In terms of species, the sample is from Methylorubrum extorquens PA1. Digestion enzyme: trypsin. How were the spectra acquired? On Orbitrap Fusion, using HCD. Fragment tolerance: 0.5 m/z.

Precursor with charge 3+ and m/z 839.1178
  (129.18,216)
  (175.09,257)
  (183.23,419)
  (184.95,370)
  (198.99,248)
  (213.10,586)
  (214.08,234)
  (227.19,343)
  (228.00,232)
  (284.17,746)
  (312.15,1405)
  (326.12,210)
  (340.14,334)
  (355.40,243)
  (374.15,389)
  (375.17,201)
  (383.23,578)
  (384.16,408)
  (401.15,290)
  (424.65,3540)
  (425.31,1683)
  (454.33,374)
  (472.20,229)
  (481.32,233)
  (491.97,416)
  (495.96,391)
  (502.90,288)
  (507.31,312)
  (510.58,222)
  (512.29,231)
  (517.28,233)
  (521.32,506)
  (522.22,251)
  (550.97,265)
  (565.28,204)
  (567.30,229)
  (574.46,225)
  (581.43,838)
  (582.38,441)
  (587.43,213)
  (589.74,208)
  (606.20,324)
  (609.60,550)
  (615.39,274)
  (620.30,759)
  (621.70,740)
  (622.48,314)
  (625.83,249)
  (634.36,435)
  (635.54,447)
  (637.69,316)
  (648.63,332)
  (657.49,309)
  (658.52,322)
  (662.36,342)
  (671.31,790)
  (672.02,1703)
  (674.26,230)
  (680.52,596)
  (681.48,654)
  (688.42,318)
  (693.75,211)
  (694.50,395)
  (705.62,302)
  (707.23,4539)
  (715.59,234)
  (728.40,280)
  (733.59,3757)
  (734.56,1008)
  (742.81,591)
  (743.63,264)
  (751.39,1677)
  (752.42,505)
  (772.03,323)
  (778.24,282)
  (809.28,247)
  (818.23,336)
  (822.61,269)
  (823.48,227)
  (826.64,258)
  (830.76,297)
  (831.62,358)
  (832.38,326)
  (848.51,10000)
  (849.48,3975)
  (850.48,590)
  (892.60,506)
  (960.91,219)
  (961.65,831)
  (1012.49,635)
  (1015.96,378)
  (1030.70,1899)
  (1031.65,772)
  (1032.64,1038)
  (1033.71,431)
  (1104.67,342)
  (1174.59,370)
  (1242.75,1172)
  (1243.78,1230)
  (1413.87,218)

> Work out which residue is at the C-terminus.
R, that is, arginine.

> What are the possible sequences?
#1 LPEFFVPSLPDVAAAIPGGPDLHR [99%]

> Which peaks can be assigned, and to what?
175.09	y1
183.23	a2
312.15	y2
340.14	b3
424.65	y8^2
425.31	y3
634.36	b5
694.50	y6
707.23	b13^2
733.59	b6 or b14-18^2
751.39	y7
752.42	y7+i
848.51	y8
849.48	y8+i
961.65	y9
1030.70	b9
1031.65	b9+i
1032.64	y10
1033.71	y10+i
1174.59	y12
1242.75	b11

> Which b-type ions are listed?
b3, b5, b9, b11 and b13.